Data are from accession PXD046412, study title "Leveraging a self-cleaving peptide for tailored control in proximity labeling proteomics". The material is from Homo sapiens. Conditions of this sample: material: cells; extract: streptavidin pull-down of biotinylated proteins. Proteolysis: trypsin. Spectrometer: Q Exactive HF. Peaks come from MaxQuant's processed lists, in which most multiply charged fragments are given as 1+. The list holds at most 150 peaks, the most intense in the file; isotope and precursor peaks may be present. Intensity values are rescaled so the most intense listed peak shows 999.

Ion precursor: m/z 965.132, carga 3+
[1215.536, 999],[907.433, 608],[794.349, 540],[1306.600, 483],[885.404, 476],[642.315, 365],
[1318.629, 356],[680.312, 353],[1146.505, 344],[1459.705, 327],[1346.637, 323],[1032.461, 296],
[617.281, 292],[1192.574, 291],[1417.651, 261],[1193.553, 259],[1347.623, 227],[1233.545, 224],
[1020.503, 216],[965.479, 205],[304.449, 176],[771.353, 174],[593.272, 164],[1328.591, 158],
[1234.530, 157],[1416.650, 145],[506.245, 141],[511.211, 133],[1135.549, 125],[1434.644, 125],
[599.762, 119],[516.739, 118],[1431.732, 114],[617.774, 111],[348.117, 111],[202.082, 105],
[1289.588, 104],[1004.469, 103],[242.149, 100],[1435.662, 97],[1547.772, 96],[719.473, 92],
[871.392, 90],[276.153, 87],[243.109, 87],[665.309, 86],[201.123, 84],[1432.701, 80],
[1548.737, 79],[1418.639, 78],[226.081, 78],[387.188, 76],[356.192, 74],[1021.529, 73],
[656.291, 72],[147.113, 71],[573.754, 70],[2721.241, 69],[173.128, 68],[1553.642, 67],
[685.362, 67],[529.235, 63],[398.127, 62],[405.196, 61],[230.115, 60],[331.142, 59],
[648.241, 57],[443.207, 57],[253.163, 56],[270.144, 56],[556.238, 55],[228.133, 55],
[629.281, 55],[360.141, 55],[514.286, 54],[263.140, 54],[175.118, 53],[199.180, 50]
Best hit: IRQEDENFNSLLQNGDILNSSTEEK
Confidence: 0.99
Could also be: none in contention
Protein: Erbin (ERBIN, Q96RT1)
Position in protein: 695-719
Species: Homo sapiens
Measured neutral mass: 2892.374 Da
Peak annotations: 1215.536 is b10-18 | 907.433 is y8 | 794.349 is y7 | 1306.600 is y12 | 885.404 is b7 | 642.315 is b5 | 1318.629 is a11 | 680.312 is y6 | 1146.505 is b9 | 1459.705 is b12 | 1346.637 is b11 | 1032.461 is b8 | 617.281 is b10^2+ | 1192.574 is y11 | 1417.651 is y13-17 | 1233.545 is b10 | 1020.503 is y9 | 771.353 is b6 | 593.272 is y5 | 1416.650 is y13-18 | 506.245 is y4 | 1135.549 is y10 | 1434.644 is y13 | 516.739 is b8^2+ | 202.082 is internal NS | 1289.588 is y12-17 | 1004.469 is a8 | 242.149 is internal LQ | 1547.772 is y14 | 871.392 is b15-17^2+ | 276.153 is y2 | 243.109 is internal QN | 665.309 is b11-17^2+ | 201.123 is internal SL | 387.188 is y3-18 | 356.192 is internal LQN | 147.113 is y1 | 573.754 is b9^2+ | 173.128 is internal SL-28 | 529.235 is internal RQED | 405.196 is y3 | 443.207 is b7^2+ | 253.163 is b2-17 | 228.133 is internal LN | 360.141 is internal TEE